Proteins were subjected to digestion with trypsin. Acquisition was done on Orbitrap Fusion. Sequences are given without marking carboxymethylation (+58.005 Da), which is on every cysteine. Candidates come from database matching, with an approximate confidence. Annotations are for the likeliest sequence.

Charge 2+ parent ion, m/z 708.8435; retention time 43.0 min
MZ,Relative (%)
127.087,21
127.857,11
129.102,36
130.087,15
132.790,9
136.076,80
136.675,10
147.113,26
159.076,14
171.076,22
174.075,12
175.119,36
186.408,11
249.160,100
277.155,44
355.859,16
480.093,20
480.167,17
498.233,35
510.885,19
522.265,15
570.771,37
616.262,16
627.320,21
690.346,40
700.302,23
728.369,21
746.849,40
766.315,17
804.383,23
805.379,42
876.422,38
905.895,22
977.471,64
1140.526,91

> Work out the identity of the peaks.
147.113 is y1 +K, 805.379 is y6, 876.422 is y7 +A, 977.471 is y8 +T, 1140.526 is y9 +Y, 570.771 is y9++, 277.155 is b2 +YL, 129.102 is y1-H2O, 130.087 is y1-NH3, 249.160 is a2, 136.076 is imm(Y)

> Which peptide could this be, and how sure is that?
YLYTADWNKDK
Posterior probability: 99%

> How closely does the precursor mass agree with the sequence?
The m/z should be 708.8433 in theory, so the error is +0.2 ppm.

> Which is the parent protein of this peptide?
Nebulin isoform 3 (A0A481BBQ7), residues 2206 to 2216 (shared; other genes: 42).